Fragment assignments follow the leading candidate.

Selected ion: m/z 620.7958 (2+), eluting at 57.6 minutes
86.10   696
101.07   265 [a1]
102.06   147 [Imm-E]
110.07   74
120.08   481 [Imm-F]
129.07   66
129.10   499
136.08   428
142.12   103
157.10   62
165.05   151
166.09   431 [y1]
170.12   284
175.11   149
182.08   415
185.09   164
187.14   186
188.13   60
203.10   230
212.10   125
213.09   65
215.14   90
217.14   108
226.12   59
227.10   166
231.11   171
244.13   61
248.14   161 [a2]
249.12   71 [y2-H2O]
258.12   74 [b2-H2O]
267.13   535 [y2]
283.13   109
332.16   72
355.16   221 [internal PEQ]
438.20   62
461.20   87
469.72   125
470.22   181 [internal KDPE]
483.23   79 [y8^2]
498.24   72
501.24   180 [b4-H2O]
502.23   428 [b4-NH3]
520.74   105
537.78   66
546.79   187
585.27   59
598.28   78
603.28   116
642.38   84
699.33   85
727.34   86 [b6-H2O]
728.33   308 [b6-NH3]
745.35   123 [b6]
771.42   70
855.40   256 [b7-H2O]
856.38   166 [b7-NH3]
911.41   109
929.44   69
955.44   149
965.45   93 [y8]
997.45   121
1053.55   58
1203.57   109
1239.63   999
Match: QFKDPEQTTF - probable
Mods: none | Elemental formula: C56H81N13O19 | Monoisotopic mass: 1239.5772 Da | Matched intensity: 37% | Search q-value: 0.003 | Protein match: ATPase GET3 (GET3, O43681) | Taxon: Homo sapiens | Order not fixed by the main ion series: Q1-F2, K3-E6, Q7-T8

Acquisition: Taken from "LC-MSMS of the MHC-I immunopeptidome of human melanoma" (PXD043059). organism=Homo sapiens. Sample conditions: extract: MHC class I immunoprecipitated peptides. Enzyme: none (no digestion step). These spectra were measured on orbitrap.